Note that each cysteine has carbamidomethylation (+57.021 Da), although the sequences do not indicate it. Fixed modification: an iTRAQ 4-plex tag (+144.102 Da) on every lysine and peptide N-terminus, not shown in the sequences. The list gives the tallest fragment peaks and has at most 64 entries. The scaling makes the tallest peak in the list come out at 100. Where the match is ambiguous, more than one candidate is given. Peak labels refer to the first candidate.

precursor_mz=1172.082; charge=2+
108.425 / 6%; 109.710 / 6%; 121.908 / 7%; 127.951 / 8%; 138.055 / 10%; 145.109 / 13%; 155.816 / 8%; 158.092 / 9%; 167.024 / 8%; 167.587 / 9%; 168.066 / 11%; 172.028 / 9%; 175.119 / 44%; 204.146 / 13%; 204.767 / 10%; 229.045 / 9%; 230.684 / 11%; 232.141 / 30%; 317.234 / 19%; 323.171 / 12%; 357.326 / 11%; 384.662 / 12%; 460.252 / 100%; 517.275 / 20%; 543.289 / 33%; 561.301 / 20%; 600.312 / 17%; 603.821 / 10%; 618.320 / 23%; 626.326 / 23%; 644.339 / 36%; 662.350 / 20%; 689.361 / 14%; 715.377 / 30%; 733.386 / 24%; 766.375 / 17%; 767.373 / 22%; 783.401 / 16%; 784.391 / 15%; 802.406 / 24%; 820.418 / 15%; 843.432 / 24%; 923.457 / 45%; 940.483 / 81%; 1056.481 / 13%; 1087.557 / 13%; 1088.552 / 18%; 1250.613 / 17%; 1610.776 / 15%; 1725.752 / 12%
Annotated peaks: 145.109 = tag ion, 158.092 = y1-NH3, 175.119 = y1, 204.146 = a1, 232.141 = b1, 317.234 = a2, 323.171 = internal-PPGA, 460.252 = b3, 517.275 = y4, 543.289 = b4-H2O, 561.301 = b4, 600.312 = y5-H2O, 618.320 = y5, 644.339 = b5-H2O, 662.350 = b5, 689.361 = y6, 715.377 = b6-H2O, 733.386 = b6, 802.406 = b7-H2O, 820.418 = b7, 843.432 = y8, 923.457 = y9-NH3, 940.483 = y9, 1087.557 = y10, 1250.613 = y11, 1610.776 = y15
Rank 1: SLDTTASTTAYFPPGATLNDR
Assignment confidence: almost certain, 99%
Modified residues: only the fixed ones; Calculated mass: 2342.1512 Da; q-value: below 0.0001; Taxon: Mus musculus; Order taken from the database: L2-D3, T8-A10, P14-G15, L18-D20

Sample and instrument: organism=Mus musculus. The sample: material: sperm; itraq mix: Cmtm4 knockout and wild type. The proteins underwent trypsin digestion. Acquired on Q Exactive.